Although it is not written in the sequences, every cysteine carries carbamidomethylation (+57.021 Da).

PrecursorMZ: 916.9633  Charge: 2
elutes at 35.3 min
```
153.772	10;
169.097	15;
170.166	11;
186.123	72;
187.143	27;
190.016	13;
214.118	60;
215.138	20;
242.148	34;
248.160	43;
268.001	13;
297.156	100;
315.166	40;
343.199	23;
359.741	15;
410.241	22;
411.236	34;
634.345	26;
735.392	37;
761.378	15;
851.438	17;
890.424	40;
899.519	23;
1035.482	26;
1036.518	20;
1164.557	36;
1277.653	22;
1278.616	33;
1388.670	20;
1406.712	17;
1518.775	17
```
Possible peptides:
1) NVTIQLENADTGTLDTK (confidence 90%)
Chemical formula: C76H129N21O31
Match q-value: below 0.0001
Protein match: 26S proteasome regulatory subunit RPN2 (RPN2, P32565)
Observed mass: 1831.912 Da
Peak labels:
```
153.772	10 "?";
169.097	15 "?";
170.166	11 "?";
186.123	72 "a2";
187.143	27 "internal-TI-CO";
190.016	13 "?";
214.118	60 "b2";
215.138	20 "internal-TI";
242.148	34 "internal-IQ";
248.160	43 "y2";
268.001	13 "?";
297.156	100 "b3-H2O";
315.166	40 "b3";
343.199	23 "internal-TIQ";
359.741	15 "?";
410.241	22 "b4-H2O";
411.236	34 "?";
634.345	26 "y6";
735.392	37 "y7";
761.378	15 "?";
851.438	17 "y16-NH3^2+";
890.424	40 "?";
899.519	23 "?";
1035.482	26 "y10";
1036.518	20 "?";
1164.557	36 "y11";
1277.653	22 "?";
1278.616	33 "?";
1388.670	20 "y13-NH3";
1406.712	17 "?";
1518.775	17 "y14"
```

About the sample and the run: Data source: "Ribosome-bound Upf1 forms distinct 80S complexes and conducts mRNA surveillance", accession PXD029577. Sample organism: Saccharomyces cerevisiae. Protein cleavage by trypsin.